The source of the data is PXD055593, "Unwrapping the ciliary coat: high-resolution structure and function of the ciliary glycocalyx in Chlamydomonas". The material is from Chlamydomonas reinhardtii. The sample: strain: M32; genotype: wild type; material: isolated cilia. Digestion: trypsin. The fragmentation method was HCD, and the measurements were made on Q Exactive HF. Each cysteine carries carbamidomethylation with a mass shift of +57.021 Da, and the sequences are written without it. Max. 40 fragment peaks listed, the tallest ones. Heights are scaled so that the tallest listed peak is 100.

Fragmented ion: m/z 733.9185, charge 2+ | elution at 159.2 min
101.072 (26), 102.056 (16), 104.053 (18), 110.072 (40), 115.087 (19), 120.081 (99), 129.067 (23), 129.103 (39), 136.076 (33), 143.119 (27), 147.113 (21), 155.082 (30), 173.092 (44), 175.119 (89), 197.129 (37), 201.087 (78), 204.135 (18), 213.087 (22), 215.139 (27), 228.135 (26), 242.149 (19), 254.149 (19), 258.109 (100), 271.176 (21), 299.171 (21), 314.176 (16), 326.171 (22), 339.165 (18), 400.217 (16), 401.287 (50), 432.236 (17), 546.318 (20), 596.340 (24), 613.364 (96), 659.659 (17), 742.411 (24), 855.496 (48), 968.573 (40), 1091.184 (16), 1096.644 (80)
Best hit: AEGLGALIEPDLLR [secure]
PTMs: none
Elemental formula: C65H111N17O21
Theoretical neutral mass: 1465.8140 Da
Intensity explained: 61%
Cleavages seen: 9 of 13
Source protein: Uncharacterized protein (CHLRE_14g611100v5, A0A2K3CX87)
Species: Chlamydomonas reinhardtii
Peak identities: y1 (175.12); y3 (401.29); y5 (613.36); y6 (742.41); y7 (855.50); y8 (968.57); y10 (1096.64); b2 (201.09); b3 (258.11); y2-NH3 (271.18); y5-NH3 (596.34); a2 (173.09); internal GA-CO (101.07); internal GA (129.07); internal PD (213.09); internal GLG (228.14); internal LGA (242.15); internal GLGA (299.17); internal PDL (326.17); imm. E (102.06)